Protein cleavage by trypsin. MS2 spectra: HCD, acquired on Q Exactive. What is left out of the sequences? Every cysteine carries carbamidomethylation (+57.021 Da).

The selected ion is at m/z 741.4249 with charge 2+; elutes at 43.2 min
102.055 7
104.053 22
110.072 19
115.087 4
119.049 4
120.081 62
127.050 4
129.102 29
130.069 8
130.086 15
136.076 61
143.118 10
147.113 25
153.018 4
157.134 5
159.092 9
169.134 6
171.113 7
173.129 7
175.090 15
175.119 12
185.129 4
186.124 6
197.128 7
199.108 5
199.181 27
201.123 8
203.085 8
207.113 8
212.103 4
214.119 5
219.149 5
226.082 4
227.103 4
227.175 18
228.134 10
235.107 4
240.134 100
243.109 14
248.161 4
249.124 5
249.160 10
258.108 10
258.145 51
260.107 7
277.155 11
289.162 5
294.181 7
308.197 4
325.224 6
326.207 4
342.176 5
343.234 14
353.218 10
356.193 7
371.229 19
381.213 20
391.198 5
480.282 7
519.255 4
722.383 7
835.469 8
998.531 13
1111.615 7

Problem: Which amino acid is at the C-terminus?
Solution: Lysine, K.

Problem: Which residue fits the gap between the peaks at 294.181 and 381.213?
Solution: The spacing of 87.032 matches serine (S), whose residue mass is 87.032.

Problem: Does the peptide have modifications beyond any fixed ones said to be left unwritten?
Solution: No.

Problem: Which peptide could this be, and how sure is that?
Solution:
1. GSLIIYLNQVSFK, high, 99%

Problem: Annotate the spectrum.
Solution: 120.081 = immonium F, 127.050 = b2-H2O, 129.102 = y1-H2O, 130.086 = y1-NH3, 136.076 = immonium Y, 147.113 = y1, 173.129 = internal-SL-CO, 199.181 = internal-LI-CO, 201.123 = internal-SL, 207.113 = internal-SF-CO, 227.175 = internal-LI, 228.134 = internal-LN, 235.107 = internal-SF, 240.134 = b3-H2O, 243.109 = internal-NQ, 258.145 = b3, 277.155 = y2-NH3, 294.181 = y2, 342.176 = internal-NQV, 343.234 = a4, 353.218 = b4-H2O, 356.193 = internal-LNQ, 371.229 = b4, 381.213 = y3, 391.198 = internal-YLN, 480.282 = y4, 519.255 = internal-YLNQ, 722.383 = y6, 835.469 = y7, 998.531 = y8, 1111.615 = y9

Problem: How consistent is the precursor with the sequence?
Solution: A theoretical m/z of 741.4218 puts the error at +4.2 ppm.

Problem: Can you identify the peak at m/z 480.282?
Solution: m/z 480.282, ion y4, the last 4 residues (VSFK), charge 1+.

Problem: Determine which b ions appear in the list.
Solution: b3 and b4.

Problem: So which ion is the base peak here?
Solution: At m/z 240.134 the ion is b3-H2O, which denotes the first 3 residues (GSL), charge 1+ after loss of water.